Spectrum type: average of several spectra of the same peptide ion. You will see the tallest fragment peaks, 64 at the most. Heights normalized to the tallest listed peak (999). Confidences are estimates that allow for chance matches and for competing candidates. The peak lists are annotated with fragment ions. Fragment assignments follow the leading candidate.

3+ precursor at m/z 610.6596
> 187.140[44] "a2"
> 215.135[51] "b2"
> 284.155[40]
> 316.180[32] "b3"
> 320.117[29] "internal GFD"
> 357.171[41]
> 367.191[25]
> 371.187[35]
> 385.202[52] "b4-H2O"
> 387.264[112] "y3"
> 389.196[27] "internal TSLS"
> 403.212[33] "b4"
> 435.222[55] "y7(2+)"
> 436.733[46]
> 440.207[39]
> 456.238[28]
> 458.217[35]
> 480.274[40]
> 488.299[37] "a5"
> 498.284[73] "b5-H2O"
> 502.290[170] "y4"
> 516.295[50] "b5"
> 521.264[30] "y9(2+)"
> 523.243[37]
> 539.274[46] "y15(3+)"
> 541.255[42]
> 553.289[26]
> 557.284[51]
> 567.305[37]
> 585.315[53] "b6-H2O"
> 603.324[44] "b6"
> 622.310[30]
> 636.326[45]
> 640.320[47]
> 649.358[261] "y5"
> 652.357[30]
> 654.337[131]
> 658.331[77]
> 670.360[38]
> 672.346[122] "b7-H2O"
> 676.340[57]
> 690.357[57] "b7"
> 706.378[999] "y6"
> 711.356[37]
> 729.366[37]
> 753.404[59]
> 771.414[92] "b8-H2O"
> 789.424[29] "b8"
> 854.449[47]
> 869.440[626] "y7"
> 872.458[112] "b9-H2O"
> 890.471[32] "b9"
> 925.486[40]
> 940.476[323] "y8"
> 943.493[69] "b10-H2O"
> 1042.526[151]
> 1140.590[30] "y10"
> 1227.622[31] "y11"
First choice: TLTSLSSVTAYGFDLVR
Estimated confidence: very strong, 99%
Modified residues: none; Chemical formula: C82H132N20O27; Theoretical neutral mass: 1828.9571 Da; Bond coverage: 13 of 16; Order not shown by the fragments: T1-L2, L15-R17

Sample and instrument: Sampled organism(s): Zea mays. Fragmentation was carried out by CID.